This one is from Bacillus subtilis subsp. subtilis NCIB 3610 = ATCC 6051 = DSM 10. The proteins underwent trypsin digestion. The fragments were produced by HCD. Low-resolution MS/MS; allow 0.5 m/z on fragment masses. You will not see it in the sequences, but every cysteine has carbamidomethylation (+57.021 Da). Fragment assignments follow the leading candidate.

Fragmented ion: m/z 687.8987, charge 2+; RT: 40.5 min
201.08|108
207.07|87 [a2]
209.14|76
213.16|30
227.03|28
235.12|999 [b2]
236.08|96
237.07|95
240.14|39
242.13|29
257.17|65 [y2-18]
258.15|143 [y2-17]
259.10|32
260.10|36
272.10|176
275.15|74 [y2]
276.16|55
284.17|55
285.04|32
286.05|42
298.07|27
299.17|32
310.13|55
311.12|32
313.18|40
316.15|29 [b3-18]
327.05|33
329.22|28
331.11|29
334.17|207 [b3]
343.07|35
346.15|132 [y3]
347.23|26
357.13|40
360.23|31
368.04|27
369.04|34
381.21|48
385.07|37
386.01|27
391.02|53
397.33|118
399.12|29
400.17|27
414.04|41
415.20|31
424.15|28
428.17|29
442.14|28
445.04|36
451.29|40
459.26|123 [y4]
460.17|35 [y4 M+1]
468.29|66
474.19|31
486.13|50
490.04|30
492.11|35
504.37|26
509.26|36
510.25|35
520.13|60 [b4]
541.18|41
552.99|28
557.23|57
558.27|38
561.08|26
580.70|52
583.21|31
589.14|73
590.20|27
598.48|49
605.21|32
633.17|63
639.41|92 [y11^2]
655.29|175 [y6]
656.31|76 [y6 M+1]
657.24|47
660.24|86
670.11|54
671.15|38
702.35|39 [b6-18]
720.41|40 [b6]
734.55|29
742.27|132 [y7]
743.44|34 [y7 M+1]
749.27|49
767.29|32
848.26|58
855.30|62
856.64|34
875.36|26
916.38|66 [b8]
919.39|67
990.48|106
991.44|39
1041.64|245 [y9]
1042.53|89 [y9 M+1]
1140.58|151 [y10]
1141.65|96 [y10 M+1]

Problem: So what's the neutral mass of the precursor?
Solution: With 1.00728 as the proton mass, (m/z − 1.00728) × 2 = 1373.783 Da.

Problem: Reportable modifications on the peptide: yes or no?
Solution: Nope.

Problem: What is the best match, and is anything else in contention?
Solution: PHVWLSPVLAQK [99%]

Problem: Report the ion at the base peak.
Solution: The annotation at m/z 235.12 is b2, which stands for the first 2 residues (PH), charge 1+.